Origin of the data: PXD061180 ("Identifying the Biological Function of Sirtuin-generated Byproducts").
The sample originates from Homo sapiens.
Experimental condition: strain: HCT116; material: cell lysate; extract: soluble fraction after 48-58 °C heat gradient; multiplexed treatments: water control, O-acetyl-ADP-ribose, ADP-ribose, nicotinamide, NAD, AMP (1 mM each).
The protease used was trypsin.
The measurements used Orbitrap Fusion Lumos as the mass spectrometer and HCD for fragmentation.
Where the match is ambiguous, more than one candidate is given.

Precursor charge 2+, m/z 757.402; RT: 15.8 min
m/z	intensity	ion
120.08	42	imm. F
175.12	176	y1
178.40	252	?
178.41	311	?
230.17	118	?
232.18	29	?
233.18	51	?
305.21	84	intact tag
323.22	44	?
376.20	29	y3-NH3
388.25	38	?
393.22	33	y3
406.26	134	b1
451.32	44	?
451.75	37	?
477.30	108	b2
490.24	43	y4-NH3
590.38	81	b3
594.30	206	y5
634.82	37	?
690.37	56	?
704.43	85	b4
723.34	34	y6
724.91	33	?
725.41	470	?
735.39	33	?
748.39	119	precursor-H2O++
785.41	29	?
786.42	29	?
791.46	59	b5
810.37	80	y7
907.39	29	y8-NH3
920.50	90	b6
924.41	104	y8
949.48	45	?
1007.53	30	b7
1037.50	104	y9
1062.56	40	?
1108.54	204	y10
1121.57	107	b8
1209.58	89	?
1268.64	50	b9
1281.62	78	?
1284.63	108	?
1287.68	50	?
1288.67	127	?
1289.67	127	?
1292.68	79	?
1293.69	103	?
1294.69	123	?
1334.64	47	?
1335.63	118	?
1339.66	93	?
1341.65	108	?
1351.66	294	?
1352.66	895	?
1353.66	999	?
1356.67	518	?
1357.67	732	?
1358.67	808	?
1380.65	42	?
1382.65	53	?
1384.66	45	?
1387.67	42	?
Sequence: (tmtpro)-TALNSESNFAR, secure, 99%
Mods: a TMTpro tag on the N-terminus
Bond coverage: 10 of 10
Source protein: Citrate synthase, mitochondrial (CS, O75390)
Organism: Homo sapiens
Measured neutral mass: 1512.789 Da
Stretches of unproven order: none